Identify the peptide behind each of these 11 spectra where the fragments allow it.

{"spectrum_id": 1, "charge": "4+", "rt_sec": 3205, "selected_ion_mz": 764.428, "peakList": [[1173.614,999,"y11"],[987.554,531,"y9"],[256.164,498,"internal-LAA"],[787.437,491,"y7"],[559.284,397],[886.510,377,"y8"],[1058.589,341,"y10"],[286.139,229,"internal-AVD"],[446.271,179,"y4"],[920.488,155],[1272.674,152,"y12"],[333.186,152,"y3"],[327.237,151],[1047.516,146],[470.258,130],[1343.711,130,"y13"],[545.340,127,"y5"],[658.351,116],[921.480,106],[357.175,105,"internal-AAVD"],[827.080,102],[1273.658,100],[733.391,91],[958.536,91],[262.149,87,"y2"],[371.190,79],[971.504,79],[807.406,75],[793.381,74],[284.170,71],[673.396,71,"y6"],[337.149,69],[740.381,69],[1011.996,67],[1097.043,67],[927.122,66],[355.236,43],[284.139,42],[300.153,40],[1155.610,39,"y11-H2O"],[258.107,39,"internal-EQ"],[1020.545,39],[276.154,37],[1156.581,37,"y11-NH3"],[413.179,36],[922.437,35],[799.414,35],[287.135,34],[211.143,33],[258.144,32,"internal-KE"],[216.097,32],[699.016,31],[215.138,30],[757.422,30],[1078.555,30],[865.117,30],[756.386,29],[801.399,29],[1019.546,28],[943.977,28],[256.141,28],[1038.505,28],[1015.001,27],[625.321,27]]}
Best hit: (carb)-AASEVKEQTKGKVKLAAVDATVNQVLASR
Match confidence: 90%
Modifications: carbamylation on the N-terminus
Calculated mass: 3053.6833 Da
Intensity explained: 60%

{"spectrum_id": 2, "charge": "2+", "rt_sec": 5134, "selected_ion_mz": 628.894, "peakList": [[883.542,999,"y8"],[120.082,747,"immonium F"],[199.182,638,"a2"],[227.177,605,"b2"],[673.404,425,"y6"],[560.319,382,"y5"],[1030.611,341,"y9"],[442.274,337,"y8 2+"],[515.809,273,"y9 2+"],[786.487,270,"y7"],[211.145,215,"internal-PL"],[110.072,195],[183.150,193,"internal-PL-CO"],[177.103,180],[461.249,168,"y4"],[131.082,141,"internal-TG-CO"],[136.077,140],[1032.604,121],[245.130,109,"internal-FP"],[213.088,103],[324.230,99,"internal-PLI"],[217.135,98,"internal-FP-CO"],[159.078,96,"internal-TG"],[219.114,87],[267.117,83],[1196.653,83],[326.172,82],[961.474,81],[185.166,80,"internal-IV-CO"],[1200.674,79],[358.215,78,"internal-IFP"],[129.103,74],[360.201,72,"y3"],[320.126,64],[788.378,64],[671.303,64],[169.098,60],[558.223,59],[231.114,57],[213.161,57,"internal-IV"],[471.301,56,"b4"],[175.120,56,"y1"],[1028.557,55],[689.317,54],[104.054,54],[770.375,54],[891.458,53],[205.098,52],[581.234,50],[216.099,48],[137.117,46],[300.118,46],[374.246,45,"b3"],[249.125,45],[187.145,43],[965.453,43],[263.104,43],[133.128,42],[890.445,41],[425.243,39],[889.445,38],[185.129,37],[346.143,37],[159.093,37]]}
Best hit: LIFPLIVTGQR
Match confidence: 99%
Modifications: none
Calculated mass: 1255.7652 Da
Intensity explained: 71%

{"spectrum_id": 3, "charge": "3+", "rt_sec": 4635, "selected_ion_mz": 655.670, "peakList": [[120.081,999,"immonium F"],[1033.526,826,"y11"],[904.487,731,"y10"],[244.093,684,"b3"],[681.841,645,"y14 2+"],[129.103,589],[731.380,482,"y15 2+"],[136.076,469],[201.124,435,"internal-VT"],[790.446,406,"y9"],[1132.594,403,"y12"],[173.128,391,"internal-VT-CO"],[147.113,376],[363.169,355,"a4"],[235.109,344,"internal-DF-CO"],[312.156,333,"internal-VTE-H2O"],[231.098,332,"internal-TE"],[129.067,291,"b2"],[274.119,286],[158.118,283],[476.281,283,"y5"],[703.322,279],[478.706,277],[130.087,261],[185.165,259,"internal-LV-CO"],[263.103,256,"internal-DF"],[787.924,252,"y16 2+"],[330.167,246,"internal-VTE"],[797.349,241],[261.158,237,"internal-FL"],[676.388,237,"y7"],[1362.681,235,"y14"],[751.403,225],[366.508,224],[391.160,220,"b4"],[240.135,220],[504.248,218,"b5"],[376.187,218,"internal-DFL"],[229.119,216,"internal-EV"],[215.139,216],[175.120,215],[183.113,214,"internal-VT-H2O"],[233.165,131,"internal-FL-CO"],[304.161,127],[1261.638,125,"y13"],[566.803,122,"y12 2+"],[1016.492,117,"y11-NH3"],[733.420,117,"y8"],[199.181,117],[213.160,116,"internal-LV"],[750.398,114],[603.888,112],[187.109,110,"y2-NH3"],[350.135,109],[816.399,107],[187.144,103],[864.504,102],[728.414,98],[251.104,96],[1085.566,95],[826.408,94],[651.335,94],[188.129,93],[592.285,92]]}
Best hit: GADFLVTEVENGGSLGSKKG
Match confidence: 99%
Modifications: none
Calculated mass: 1963.9851 Da
Intensity explained: 67%

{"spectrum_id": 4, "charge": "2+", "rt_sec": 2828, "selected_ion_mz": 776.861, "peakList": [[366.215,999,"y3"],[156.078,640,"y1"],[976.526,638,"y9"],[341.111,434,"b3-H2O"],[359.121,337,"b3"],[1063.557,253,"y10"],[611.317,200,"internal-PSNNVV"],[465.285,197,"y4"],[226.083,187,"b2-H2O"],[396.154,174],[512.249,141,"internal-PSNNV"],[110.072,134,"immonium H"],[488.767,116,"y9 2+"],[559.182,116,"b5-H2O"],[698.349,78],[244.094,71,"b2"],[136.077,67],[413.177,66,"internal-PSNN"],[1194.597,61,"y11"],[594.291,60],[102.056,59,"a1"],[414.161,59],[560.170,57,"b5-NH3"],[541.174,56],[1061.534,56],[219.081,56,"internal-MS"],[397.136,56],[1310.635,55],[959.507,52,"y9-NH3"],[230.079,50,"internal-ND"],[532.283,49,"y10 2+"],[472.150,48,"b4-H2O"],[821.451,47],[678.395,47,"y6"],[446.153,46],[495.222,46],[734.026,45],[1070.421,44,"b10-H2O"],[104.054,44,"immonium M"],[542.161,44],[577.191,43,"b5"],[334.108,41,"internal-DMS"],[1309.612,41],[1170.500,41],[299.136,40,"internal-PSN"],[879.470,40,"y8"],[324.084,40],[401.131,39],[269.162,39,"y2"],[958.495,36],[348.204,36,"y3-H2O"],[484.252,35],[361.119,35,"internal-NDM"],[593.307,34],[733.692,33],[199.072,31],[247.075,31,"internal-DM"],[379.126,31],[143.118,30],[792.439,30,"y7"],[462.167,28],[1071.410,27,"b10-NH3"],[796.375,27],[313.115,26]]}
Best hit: ENDMSPSNNVVPIH
Match confidence: 99%
Modifications: none
Calculated mass: 1551.6988 Da
Intensity explained: 80%

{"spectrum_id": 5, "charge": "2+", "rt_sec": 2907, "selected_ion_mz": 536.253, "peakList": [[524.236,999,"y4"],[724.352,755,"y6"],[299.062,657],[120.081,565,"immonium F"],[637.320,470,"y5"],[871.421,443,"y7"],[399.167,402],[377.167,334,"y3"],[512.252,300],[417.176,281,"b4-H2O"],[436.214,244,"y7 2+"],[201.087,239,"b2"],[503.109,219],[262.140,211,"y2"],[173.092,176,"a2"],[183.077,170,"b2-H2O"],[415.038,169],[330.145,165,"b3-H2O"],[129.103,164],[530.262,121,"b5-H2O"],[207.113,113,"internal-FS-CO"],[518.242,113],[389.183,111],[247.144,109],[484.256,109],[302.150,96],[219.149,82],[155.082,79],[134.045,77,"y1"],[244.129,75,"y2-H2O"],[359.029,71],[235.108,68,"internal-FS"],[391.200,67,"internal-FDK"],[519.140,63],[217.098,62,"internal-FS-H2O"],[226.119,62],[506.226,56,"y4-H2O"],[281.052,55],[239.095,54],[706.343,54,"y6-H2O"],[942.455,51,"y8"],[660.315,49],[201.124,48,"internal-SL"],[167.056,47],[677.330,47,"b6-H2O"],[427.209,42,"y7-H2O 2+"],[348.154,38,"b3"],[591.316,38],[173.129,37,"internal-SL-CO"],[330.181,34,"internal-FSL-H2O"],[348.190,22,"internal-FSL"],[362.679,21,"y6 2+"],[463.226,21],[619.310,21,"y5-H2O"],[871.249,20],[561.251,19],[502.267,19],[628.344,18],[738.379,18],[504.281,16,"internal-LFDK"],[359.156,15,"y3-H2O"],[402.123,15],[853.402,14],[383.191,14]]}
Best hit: EAFSLFDKD
Match confidence: 99%
Modifications: none
Calculated mass: 1070.4920 Da
Intensity explained: 66%

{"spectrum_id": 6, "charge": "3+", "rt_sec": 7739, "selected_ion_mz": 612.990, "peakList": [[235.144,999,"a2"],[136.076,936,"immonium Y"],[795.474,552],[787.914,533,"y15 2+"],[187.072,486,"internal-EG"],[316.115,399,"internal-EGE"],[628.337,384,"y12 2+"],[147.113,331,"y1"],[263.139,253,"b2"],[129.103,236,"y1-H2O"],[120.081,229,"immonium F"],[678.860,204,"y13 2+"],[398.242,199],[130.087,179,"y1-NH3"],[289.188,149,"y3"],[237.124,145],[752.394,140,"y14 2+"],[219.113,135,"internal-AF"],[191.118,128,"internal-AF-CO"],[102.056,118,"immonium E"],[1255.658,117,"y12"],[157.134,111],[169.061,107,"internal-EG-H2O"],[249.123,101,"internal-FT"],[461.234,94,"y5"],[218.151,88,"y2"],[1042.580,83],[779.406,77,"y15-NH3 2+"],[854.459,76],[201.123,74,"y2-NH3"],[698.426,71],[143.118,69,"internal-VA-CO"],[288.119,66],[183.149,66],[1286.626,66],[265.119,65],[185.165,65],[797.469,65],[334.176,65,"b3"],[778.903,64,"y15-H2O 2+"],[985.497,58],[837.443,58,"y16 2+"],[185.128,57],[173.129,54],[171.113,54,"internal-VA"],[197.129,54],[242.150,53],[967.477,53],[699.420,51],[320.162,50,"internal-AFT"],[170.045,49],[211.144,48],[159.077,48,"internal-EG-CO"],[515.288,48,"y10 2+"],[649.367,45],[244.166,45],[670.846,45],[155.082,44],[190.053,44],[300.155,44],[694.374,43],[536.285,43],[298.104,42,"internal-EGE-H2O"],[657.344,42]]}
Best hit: YVAFTPEGERLIGDAAK
Match confidence: 99%
Modifications: none
Calculated mass: 1835.9418 Da
Intensity explained: 74%

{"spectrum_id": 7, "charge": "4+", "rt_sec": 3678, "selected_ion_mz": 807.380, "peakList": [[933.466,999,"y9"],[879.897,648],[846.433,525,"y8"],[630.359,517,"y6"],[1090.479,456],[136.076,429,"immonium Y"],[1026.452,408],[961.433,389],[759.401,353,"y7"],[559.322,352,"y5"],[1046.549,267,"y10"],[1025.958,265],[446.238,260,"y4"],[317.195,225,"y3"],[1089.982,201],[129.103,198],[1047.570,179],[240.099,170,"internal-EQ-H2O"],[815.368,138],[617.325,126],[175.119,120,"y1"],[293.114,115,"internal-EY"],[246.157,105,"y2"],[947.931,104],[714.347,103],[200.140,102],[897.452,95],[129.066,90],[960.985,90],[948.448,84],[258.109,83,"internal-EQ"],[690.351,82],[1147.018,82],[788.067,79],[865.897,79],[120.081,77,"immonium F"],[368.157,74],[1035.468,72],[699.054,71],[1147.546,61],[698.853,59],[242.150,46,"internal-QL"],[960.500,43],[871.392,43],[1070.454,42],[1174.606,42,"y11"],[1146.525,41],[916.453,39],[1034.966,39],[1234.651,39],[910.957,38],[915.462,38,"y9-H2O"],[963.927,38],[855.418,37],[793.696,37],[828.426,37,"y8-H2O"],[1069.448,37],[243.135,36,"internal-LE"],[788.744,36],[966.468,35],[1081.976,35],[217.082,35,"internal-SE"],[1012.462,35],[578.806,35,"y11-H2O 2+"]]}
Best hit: KVDEFPLC(cam)GHM(ox)VSDEYEQLSSEALEAAR
Match confidence: 90%
Modifications: carbamidomethylation on C8 and oxidation on M11
Calculated mass: 3225.4594 Da
Intensity explained: 50%

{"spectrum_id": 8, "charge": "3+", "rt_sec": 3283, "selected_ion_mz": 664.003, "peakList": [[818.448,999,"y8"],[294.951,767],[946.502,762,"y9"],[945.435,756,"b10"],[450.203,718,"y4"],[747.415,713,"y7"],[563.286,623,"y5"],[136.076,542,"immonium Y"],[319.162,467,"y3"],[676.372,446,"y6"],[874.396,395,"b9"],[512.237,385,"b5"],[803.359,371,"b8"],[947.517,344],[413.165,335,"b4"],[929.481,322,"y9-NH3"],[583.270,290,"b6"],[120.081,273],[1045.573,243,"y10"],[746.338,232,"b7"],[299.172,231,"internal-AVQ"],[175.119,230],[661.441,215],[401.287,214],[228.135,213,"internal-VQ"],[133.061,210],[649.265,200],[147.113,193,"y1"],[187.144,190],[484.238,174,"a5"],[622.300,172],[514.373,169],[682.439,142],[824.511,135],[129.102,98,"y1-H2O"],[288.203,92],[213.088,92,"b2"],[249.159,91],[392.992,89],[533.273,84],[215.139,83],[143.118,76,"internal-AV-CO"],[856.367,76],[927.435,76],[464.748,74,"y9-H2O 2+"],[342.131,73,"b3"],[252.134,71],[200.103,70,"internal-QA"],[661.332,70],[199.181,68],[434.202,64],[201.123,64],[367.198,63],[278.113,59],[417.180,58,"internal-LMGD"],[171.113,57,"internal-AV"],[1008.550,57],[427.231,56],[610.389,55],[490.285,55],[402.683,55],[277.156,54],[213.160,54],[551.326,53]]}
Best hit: PDEAVAYGAAVQAAILMGDK
Match confidence: 99%
Modifications: none
Calculated mass: 1988.9877 Da
Intensity explained: 68%

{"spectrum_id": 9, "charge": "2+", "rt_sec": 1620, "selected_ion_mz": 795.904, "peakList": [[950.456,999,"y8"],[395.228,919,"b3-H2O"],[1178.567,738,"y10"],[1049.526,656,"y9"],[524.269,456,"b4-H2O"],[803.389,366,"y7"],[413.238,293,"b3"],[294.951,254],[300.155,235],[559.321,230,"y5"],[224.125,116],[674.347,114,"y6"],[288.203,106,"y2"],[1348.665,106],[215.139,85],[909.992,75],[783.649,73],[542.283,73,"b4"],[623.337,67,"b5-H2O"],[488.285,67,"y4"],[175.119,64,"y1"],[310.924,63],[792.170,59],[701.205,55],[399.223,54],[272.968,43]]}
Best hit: (ac)-ELKEVFEDAAEIR
Match confidence: 98%
Modifications: acetylation on the N-terminus
Calculated mass: 1589.7937 Da
Intensity explained: 81%

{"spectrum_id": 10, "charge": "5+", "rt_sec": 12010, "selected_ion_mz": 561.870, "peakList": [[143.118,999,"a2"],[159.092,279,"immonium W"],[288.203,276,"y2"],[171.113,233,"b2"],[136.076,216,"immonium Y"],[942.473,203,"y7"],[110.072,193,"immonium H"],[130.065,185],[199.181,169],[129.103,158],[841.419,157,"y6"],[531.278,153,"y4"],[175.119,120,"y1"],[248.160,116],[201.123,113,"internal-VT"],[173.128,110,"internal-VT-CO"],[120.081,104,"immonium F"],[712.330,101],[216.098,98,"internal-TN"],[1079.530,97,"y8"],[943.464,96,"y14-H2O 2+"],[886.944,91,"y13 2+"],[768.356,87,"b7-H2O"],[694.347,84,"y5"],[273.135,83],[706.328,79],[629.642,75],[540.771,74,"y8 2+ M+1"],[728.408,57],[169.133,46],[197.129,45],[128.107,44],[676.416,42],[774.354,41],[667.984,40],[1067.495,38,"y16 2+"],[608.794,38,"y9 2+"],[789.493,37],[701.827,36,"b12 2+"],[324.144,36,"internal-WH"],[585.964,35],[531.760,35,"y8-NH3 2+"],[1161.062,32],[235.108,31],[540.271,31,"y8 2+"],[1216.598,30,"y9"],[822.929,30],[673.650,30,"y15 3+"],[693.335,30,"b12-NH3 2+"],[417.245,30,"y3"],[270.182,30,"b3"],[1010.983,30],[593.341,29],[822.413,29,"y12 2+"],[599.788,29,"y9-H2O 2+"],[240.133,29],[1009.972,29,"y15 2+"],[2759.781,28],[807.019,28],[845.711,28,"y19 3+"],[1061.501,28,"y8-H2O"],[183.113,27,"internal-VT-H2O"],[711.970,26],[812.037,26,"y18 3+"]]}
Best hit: GIVTNWDDMEKIWHHTFYNELR with an M+1 precursor
Match confidence: 80%
Competing matches: GIVTN(deam)WDDMEKIWHHTFYNELR 10%
A deamidated peptide is hard to tell from a heavier isotope of the unmodified one.

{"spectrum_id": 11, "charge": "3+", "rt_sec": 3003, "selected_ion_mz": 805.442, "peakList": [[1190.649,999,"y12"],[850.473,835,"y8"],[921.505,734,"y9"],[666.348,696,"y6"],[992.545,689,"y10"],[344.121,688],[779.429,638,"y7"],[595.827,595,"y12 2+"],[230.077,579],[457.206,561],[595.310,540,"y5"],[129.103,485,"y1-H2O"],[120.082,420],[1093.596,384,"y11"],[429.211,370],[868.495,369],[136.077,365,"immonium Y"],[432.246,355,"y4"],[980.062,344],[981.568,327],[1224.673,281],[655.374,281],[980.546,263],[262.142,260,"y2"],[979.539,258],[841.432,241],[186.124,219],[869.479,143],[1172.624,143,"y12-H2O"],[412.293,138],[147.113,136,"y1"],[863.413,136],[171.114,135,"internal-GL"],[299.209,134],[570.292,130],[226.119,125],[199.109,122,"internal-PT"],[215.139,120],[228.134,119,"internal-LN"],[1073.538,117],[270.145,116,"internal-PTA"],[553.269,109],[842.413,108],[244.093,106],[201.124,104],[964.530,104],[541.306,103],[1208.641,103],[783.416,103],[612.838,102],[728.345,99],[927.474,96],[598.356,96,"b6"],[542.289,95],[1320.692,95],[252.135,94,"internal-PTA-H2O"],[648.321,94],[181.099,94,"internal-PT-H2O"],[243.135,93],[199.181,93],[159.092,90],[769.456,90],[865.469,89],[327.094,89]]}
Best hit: TGLNVLRIIN(deam)EPTAAAIAYGLDK
Match confidence: 55%
Competing matches: TGLN(deam)VLRIINEPTAAAIAYGLDK 25%; TGLNVLRIINEPTAAAIAYGLDK with an M+1 precursor 10%

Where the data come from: Sample source (organism): Homo sapiens. Fragmentation = HCD.